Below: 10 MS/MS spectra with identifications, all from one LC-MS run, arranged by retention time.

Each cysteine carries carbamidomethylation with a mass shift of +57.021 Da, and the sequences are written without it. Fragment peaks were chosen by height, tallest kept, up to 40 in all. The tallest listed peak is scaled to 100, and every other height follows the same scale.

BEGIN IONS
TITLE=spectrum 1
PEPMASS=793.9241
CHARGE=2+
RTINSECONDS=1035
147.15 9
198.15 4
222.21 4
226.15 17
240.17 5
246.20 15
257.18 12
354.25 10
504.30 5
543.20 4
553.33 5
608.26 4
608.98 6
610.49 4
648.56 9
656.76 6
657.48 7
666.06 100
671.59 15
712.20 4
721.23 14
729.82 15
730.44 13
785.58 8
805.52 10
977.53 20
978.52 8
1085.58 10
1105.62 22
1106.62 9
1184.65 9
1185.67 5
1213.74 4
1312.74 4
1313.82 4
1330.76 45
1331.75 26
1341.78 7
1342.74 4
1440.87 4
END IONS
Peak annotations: 147.15 y(1) +K | 246.20 y(2) +V | 504.30 y(4) +EE | 805.52 y(7) +ATE | 977.53 y(9) +GD | 1105.62 y(10) +K | 553.33 y(10)²⁺ | 1330.76 y(12) +PQ | 666.06 y(12)²⁺ | 729.82 y(13)²⁺ +K | 257.18 b(2) +KK | 354.25 b(3) +P | 610.49 b(5) +QK | 1341.78 b(12) | 671.59 b(12)²⁺ | 1312.74 y(12)-H2O | 240.17 b(2)-NH3 | 1184.65 a(11) | 721.23 b(13)²⁺ or y(13)-H2O²⁺ | 978.52 y(9) 13C | 1106.62 y(10) 13C | 1313.82 y(12)-H2O 13C | 1331.75 y(12) 13C | 1342.74 b(12) 13C
Best match: KKPQKGDATEEEVK
Probability correct: 99%
Order taken from the database: G6-D7, A8-E10

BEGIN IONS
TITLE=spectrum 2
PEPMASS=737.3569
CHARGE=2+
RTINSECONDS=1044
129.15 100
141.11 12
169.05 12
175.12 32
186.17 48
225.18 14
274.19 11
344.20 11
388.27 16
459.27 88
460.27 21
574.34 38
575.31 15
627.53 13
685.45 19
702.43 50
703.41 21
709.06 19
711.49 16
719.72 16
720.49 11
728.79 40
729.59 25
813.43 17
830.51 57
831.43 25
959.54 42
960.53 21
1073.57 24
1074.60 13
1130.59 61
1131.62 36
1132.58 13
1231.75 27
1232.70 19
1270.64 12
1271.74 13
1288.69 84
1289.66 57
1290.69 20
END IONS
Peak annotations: 175.12 y(1) +R | 274.19 y(2) +V | 388.27 y(3) +N | 459.27 y(4) +A | 574.34 y(5) +D | 702.43 y(6) +Q | 830.51 y(7) +Q | 959.54 y(8) +E | 1073.57 y(9) +N | 1130.59 y(10) +G | 1231.75 y(11) +T | 1288.69 y(12) +G | 709.06 y(13)²⁺ +K | 186.17 b(2) +GK | 344.20 b(4) +GT | 685.45 y(6)-NH3 | 813.43 y(7)-NH3 | 1270.64 y(12)-H2O | 169.05 b(2)-NH3 | 225.18 b(3)-H2O | 728.79 precursor-H2O²⁺ | 460.27 y(4) 13C | 575.31 y(5) 13C | 703.41 y(6) 13C | 831.43 y(7) 13C | 960.53 y(8) 13C | 1074.60 y(9) 13C | 1131.62 y(10) 13C | 1232.70 y(11) 13C | 1289.66 y(12) 13C
Best match: GKGTGNEQQDANVR
Probability correct: 99%
Source protein: Uncharacterized protein (Tb08.5H5.720, Q57UI2); Protein positions: 2168-2181; Order taken from the database: none

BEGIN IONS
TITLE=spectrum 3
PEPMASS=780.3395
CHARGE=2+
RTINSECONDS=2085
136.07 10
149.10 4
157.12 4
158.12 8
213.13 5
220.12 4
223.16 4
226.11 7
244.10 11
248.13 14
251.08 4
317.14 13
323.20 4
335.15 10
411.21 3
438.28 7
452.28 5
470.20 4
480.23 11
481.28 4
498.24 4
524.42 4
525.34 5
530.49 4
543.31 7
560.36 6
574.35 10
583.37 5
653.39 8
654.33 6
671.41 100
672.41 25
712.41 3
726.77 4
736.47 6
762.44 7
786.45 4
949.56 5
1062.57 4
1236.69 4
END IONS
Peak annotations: 574.35 y(5) | 671.41 y(6) +P | 786.45 y(7) +D | 949.56 y(8) +Y | 1062.57 y(9) +I | 248.13 b(2) +SC | 335.15 b(3) +S | 498.24 b(4) +Y | 653.39 y(6)-H2O | 317.14 b(3)-H2O | 480.23 b(4)-H2O | 220.12 a(2) | 470.20 a(4) | 583.37 a(5) | 136.07 immonium Y | 481.28 b(4)-H2O 13C | 672.41 y(6) 13C
Best match: SCSYIYDPPNESK
Probability correct: 99%
Source protein: Uncharacterized protein (Tb09.160.3050, Q38F97); Protein positions: 120-132; Order taken from the database: S1-C2, P9-K13

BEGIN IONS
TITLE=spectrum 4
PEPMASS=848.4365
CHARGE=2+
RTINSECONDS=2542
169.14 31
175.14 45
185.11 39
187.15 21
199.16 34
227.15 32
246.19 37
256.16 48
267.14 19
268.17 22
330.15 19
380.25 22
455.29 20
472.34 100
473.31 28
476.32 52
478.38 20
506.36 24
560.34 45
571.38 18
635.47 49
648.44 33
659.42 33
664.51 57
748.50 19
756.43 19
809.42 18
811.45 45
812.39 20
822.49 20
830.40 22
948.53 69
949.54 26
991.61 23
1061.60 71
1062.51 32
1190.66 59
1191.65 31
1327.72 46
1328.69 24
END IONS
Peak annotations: 175.14 y(1) +R | 476.32 y(4) +AVM | 648.44 y(6) +GD | 811.45 y(7) +Y | 948.53 y(8) +H | 1061.60 y(9) +L | 1190.66 y(10) +E | 1327.72 y(11) +H | 664.51 y(11)²⁺ | 756.43 y(13)²⁺ +AL | 185.11 b(2) +LA | 256.16 b(3) +A | 506.36 b(5) +LH | 635.47 b(6) +E | 748.50 b(7) +L | 478.38 a(5) | 812.39 y(7) 13C | 949.54 y(8) 13C | 1062.51 y(9) 13C | 1191.65 y(10) 13C | 1328.69 y(11) 13C
Best match: LAALHELHYGDAVMR
Probability correct: 99%
Source protein: Uncharacterized protein (Tb10.70.3940, Q38BP8); Protein positions: 192-206; Order taken from the database: L1-A2, G10-D11, A12-M14

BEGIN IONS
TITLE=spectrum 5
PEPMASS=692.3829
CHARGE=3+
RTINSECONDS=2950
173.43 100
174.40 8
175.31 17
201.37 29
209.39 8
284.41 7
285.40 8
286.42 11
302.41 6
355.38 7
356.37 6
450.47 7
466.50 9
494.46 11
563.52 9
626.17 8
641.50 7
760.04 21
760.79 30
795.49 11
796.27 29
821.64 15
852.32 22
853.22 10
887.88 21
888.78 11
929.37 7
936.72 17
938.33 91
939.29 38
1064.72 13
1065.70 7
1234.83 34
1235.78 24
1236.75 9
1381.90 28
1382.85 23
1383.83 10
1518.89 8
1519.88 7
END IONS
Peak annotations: 175.31 y(1) +R | 450.47 y(3) +FK | 563.52 y(4) +L | 821.64 y(6) +EE | 936.72 y(7) +D | 1064.72 y(8) +K | 1234.83 y(10) +GL | 1381.90 y(11) +F | 1518.89 y(12) +H | 760.04 y(12)²⁺ | 795.49 y(13)²⁺ +A | 852.32 y(14)²⁺ +L | 887.88 y(15)²⁺ +A | 938.33 y(16)²⁺ +T | 626.17 y(16)³⁺ | 201.37 b(2) +TV | 302.41 b(3) +T | 285.40 y(2)-H2O | 286.42 y(2)-NH3 | 929.37 y(16)-H2O²⁺ | 284.41 b(3)-H2O | 355.38 b(4)-H2O | 173.43 a(2) | 1065.70 y(8) 13C | 1235.78 y(10) 13C | 1382.85 y(11) 13C | 1519.88 y(12) 13C
Best match: TVTALAHFGLKDEELFKR
Probability correct: 99%
Source protein: RNA-editing substrate-binding complex 6 protein domain-containing protein (Tb05.26K5.120, Q57ZX7); Protein positions: 375-392; Order taken from the database: T1-V2, G9-L10, F16-K17

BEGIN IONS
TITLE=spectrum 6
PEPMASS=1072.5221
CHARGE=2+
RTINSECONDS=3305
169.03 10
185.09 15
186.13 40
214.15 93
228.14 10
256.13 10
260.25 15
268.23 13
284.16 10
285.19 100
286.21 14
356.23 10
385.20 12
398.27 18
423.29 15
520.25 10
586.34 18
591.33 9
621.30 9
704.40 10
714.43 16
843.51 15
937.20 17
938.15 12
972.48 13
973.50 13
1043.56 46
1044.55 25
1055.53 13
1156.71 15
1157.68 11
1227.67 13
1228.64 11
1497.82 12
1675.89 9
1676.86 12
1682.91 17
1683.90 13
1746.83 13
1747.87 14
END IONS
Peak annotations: 260.25 y(2) +IK | 423.29 y(3) +Y | 586.34 y(4) +Y | 714.43 y(5) +Q | 843.51 y(6) +E | 972.48 y(7) +E | 1043.56 y(8) +A | 1156.71 y(9) +I | 1227.67 y(10) +A | 1675.89 y(14) | 1746.83 y(15) +A | 214.15 b(2) +NV | 285.19 b(3) +A | 398.27 b(4) +I | 268.23 b(3)-NH3 | 186.13 a(2) | 1044.55 y(8) 13C | 1157.68 y(9) 13C | 1228.64 y(10) 13C | 1676.86 y(14) 13C | 1747.87 y(15) 13C
Best match: NVAIADGEM[Oxidation]AIAEEQYYIK
Probability correct: 99%
Order taken from the database: N1-V2, D6-M9, I18-K19

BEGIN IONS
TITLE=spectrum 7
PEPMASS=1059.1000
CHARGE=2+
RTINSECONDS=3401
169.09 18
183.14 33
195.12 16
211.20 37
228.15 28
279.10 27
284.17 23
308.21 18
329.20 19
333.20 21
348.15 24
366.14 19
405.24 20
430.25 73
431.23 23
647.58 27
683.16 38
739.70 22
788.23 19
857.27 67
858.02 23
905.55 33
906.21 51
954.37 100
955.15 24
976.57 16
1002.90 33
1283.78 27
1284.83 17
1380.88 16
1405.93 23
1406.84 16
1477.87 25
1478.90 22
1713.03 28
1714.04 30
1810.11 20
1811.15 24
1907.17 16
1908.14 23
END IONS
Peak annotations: 333.20 y(2) +WK | 430.25 y(3) +P | 1405.93 y(14) | 1713.03 y(17) +PPL | 857.27 y(17)²⁺ | 1810.11 y(18) +P | 905.55 y(18)²⁺ | 1907.17 y(19) +P | 954.37 y(19)²⁺ | 1002.90 y(20)²⁺ +P | 211.20 b(2) +LP | 308.21 b(3) +P | 405.24 b(4) +P | 788.23 b(17)²⁺ | 183.14 a(2) | 431.23 y(3) 13C | 1406.84 y(14) 13C | 1714.04 y(17) 13C | 1811.15 y(18) 13C | 1908.14 y(19) 13C
Best match: LPPPPPLPGAVASTHAALPWK
Probability correct: 90%
Source protein: Uncharacterized protein (Tb06.28P18.1040, Q585M2); Protein positions: 47-67; Order taken from the database: P5-L7, P8-A17, W20-K21

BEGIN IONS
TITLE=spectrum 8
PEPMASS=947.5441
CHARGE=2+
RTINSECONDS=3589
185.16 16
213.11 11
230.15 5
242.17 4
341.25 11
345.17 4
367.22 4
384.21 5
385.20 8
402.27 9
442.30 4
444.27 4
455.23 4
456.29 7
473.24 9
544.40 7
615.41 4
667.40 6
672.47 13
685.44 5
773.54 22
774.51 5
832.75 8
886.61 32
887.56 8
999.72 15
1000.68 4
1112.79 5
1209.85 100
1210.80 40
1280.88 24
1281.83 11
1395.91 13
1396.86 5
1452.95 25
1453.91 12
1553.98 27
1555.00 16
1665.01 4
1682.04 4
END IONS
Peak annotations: 402.27 y(3) +LNR | 473.24 y(4) +A | 544.40 y(5) +A | 615.41 y(6) +A | 672.47 y(7) +G | 773.54 y(8) +T | 886.61 y(9) +L | 999.72 y(10) +I | 1112.79 y(11) +L | 1209.85 y(12) +P | 1280.88 y(13) +A | 1395.91 y(14) +D | 1452.95 y(15) +G | 1553.98 y(16) +T | 1682.04 y(17) +Q | 213.11 b(2) +VI | 341.25 b(3) +Q | 442.30 b(4) +T | 685.44 b(7) +GDA | 384.21 y(3)-H2O | 455.23 y(4)-H2O | 456.29 y(4)-NH3 | 1665.01 y(17)-NH3 | 832.75 y(17)-H2O²⁺ | 667.40 b(7)-H2O | 185.16 a(2) | 774.51 y(8) 13C | 887.56 y(9) 13C | 1000.68 y(10) 13C | 1210.80 y(12) 13C | 1281.83 y(13) 13C | 1396.86 y(14) 13C | 1453.91 y(15) 13C | 1555.00 y(16) 13C
Best match: VIQTGDAPLILTGAAALNR
Probability correct: 99%
Source protein: Acetyl-CoA carboxylase, putative (Tb08.10K10.720, Q57YR7); Protein positions: 1691-1709; Order taken from the database: V1-I2, L17-R19

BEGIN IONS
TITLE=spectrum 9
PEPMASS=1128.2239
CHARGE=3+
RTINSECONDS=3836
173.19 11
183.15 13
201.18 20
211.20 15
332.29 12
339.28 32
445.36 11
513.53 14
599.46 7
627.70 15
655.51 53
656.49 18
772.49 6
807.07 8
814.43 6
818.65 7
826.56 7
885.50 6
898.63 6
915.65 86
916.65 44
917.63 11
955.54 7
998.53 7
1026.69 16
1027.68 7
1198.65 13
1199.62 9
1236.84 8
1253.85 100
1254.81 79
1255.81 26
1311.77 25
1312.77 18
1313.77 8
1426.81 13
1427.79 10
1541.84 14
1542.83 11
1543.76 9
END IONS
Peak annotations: 332.29 y(3) +NAK | 445.36 y(4) +L | 655.51 y(6) +PL | 818.65 y(7) +Y | 915.65 y(8) +P | 1253.85 y(11) +PLQ | 627.70 y(11)²⁺ | 201.18 b(2) +SL | 826.56 b(8) | 955.54 b(9) +E | 1198.65 b(12) +GDA | 1311.77 b(13) +I | 1426.81 b(14) +D | 1541.84 b(15) +D | 898.63 y(8)-NH3 | 1026.69 y(9)-NH3 | 1236.84 y(11)-NH3 | 183.15 b(2)-H2O | 173.19 a(2) | 916.65 y(8) 13C | 1199.62 b(12) 13C | 1254.81 y(11) 13C | 1312.77 b(13) 13C | 1427.79 b(14) 13C | 1542.83 b(15) 13C
Best match: SLLPSRGDEGDAIDDGEECIPLQPYPLLNAK
Probability correct: 90%
Source protein: Acetyl-CoA carboxylase, putative (Tb08.10K10.720, Q57YR7); Protein positions: 1393-1423; Order taken from the database: S1-L2, L3-D8, G10-A12, G16-I20, P21-Q23, P26-L27, N29-K31

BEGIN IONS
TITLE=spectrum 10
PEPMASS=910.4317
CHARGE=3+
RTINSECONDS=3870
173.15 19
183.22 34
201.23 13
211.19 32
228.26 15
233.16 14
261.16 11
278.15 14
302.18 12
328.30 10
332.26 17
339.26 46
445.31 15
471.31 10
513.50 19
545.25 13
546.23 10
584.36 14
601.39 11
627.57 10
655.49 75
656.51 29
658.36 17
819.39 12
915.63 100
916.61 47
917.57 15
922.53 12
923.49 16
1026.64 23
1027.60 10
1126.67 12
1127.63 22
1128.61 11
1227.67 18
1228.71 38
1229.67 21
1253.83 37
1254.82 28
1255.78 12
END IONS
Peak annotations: 332.26 y(3) +NAK | 445.31 y(4) +L | 655.49 y(6) +PL | 328.30 y(6)²⁺ | 915.63 y(8) +PY | 1253.83 y(11) +PLQ | 627.57 y(11)²⁺ | 173.15 b(2) +GD | 302.18 b(3) +E | 545.25 b(6) +GDA | 658.36 b(7) +I | 201.23 y(2)-NH3 | 1026.64 y(9)-NH3 | 656.51 y(6) 13C | 916.61 y(8) 13C | 1027.60 y(9)-NH3 13C | 1254.82 y(11) 13C
Best match: GDEGDAIDDGEECIPLQPYPLLNAK
Probability correct: 90%
Source protein: Acetyl-CoA carboxylase, putative (Tb08.10K10.720, Q57YR7); Protein positions: 1399-1423; Order taken from the database: G1-D2, G4-A6, D8-I14, P15-Q17, P18-Y19, P20-L21, N23-K25

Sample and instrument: Sample from Trypanosoma brucei. Biotin labelling (100 µM, 20 min), mitochondrial isolation, streptavidin bead pulldown, SDS-aided on-bead precipitation and trypsin digestion; nano-LC on a 65 cm CSH C18 column, Orbitrap Fusion Lumos, DDA with HCD and ion trap MS2. The sample: strain: procyclic form 29-13; material: mitochondrial extract; extract: streptavidin pulldown of biotinylated proteins; genotype: RESC6-TurboID, RESC14 RNAi. Digestion: trypsin. The spectra come from Orbitrap Fusion Lumos, and fragmentation was by HCD. Expect fragment mass errors of up to 0.5 m/z.